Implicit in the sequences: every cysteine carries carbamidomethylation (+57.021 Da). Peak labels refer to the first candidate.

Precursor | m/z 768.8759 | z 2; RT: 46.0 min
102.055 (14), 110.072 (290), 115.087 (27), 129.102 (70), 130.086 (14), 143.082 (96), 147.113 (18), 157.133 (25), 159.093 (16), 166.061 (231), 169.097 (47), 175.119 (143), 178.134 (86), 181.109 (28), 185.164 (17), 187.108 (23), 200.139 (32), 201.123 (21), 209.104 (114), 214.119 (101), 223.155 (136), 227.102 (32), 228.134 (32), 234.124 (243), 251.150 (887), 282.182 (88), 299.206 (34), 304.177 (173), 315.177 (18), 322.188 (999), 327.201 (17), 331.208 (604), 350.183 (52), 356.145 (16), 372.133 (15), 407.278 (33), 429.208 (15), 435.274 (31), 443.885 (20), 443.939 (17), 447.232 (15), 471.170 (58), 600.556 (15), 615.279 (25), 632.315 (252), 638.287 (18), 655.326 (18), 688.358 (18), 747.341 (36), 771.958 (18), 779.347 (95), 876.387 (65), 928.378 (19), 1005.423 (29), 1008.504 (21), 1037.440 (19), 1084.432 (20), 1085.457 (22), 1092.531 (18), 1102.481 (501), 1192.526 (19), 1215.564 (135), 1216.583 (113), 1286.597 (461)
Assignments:
imm(E): 102.055
imm(H): 110.072
imm(W): 159.093
y1: 175.119
int HA-CO: 181.109
int HA: 209.104
a2: 223.155
int PE: 227.102
b2: 251.150
int ALP: 282.182
b3-H2O: 304.177
b3: 322.188
y3: 331.208
int PEE: 356.145
a4: 407.278
y4-NH3: 429.208
b4: 435.274
int PEED: 471.170
y5: 632.315
y6: 747.341
y7: 876.387
y8: 1005.423
y9-NH3: 1085.457
y9: 1102.481
y10: 1215.564
y11: 1286.597
Peptide: LHALPEEDWDGVR - confident
Theoretical neutral mass: 1535.7369 Da
Error: +0.3 ppm
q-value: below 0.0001
Neutral mass: 1535.737 Da

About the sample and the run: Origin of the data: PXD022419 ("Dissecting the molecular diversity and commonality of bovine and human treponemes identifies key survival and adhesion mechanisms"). Enzyme: trypsin. The measurements were made on Q Exactive.